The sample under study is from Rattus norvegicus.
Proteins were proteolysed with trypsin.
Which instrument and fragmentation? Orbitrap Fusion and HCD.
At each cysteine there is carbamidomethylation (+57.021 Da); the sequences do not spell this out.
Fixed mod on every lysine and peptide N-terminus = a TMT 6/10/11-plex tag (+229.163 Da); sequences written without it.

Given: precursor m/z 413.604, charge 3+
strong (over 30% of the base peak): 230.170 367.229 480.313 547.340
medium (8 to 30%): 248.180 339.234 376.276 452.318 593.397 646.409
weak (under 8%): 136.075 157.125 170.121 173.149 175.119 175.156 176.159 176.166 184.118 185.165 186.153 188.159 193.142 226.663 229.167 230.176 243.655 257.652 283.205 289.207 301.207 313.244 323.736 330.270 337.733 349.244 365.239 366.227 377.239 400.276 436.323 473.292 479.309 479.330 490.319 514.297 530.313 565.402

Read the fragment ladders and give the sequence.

Precursor m/z = 413.604, charge = 3+, neutral mass = 1237.790 Da.

From the C-terminus, the y series, with water plus one proton (19.018) as its origin:
y1 376.276: +357.258 = K(+229.16)
y2 490.319: +114.043 = N
y3 547.340: +57.021 = G
y4 646.409: +99.069 = V
The whole peptide (MH+) lies 592.39 above the last y ion, matching a gap that this step does not resolve

Here is the b series, read from the N-terminus and starting from a proton (1.007):
b1 367.229: +366.222 = H with the terminal +229.16
b2 480.313: +113.084 = L/I
b3 593.397: +113.084 = L/I

matched_peptide = HILVGNK; calculated_mass = 1237.791 Da. These steps cannot tell L from I.

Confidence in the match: 99%
Peak identities:
184.118 b1++
230.170 whole tag
337.733 b4-H2O++
339.234 a1
367.229 b1
376.276 y1
452.318 a2
473.292 y2-NH3
480.313 b2
490.319 y2
530.313 y3-NH3
547.340 y3
565.402 a3
593.397 b3
646.409 y4